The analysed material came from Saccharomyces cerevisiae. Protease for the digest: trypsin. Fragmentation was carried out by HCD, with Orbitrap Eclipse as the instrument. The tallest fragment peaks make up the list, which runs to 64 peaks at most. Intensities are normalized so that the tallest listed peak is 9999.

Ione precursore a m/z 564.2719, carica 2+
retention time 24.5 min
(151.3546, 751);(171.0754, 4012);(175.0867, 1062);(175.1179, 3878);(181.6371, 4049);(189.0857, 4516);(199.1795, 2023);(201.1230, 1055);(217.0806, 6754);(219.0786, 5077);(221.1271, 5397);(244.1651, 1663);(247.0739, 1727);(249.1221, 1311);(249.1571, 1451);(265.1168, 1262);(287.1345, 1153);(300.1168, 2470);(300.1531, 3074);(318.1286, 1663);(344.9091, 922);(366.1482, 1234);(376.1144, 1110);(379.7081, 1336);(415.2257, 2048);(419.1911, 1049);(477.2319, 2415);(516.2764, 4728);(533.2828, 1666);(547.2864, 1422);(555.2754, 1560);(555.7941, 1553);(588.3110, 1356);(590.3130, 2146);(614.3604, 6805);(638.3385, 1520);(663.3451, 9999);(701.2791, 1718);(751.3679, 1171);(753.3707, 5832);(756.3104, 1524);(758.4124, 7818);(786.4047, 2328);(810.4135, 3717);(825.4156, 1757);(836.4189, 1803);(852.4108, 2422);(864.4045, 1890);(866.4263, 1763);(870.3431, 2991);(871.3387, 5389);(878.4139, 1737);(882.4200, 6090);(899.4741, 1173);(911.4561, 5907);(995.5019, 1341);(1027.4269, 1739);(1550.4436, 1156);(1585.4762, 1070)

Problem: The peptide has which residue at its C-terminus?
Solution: Lysine, i.e. K.

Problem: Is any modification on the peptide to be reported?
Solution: The answer is no.

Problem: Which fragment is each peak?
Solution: 244.1651 (y_2+ +PK), 415.2257 (y_4+ +GN), 516.2764 (y_5+ +T), 663.3451 (y_6+ +F), 810.4135 (y_7+ +F), 911.4561 (y_8+ +T), 217.0806 (b_2+ +SE), 318.1286 (b_3+ +T), 300.1168 (b_3-H2O+), 189.0857 (a_2+)

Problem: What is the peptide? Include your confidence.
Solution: SETFFTGNPK
Certainty: 99%

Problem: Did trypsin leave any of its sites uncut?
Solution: Zero missed sites.

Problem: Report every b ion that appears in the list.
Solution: b2 and b3.